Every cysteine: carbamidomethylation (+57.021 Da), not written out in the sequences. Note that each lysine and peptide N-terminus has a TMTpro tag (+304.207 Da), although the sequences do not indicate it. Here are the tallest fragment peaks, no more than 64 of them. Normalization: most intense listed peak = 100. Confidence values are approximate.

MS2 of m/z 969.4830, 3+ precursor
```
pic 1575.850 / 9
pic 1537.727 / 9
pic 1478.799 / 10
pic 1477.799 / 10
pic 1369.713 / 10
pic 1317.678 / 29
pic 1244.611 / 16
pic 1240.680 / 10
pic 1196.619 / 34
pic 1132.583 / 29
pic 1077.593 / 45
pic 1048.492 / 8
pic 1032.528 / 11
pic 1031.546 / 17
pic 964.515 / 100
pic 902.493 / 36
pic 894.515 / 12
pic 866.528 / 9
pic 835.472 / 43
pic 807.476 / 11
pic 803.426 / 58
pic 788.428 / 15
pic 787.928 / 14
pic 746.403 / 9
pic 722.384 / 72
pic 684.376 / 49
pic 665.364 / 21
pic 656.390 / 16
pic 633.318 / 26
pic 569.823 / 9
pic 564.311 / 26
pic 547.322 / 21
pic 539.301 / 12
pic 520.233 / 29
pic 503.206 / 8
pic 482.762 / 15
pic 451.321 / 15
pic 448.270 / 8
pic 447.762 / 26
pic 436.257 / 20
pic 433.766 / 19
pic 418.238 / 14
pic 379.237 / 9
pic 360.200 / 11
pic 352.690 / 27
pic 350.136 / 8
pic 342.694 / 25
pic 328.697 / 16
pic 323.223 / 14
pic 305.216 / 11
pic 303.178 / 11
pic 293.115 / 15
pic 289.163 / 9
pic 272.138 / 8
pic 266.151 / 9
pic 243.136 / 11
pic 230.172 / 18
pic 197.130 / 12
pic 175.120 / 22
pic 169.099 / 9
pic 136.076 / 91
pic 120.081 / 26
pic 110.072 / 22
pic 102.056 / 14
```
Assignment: MQTGLELYEGYGQTEVGIICANR, probability 99%
PTMs: only the fixed ones
Formula: C119[13C]7H201N31[15N]2O41S2
Intensity explained: 59%
Protein match: Acyl-coenzyme A synthetase ACSM4, mitochondrial (Acsm4, Q80W40)
Taxon: Mus musculus
Precursor neutral mass: 2905.427 Da
Matched peaks: 102.056 [imm(E)], 136.076 [imm(Y)], 175.120 [y1], 243.136 [internal LE], 272.138 [y2-NH3], 289.163 [y2], 293.115 [internal YE], 305.216 [intact tag], 350.136 [internal YEG], 360.200 [y3], 436.257 [b1], 503.206 [y4-NH3], 520.233 [y4], 564.311 [b2], 633.318 [y5], 665.364 [b3], 722.384 [b4], 746.403 [y6], 803.426 [y7], 807.476 [a5], 835.472 [b5], 902.493 [y8], 964.515 [b6], 1031.546 [y9], 1077.593 [b7], 1132.583 [y10], 1240.680 [b8], 1317.678 [y12], 1369.713 [b9], 1537.727 [y14]
Likely also present: QNHPLPFPPPPALPFYPASVYPR [z=3] - 547.322 [b2], 684.376 [b3], 894.515 [b5], 1196.619 [y10], 1477.799 [y13]

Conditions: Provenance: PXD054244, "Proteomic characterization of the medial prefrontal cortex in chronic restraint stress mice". The material is from Mus musculus. Experimental condition: material: medial prefrontal cortex. Digest: trypsin. The mass spectrometer was Orbitrap Fusion Lumos.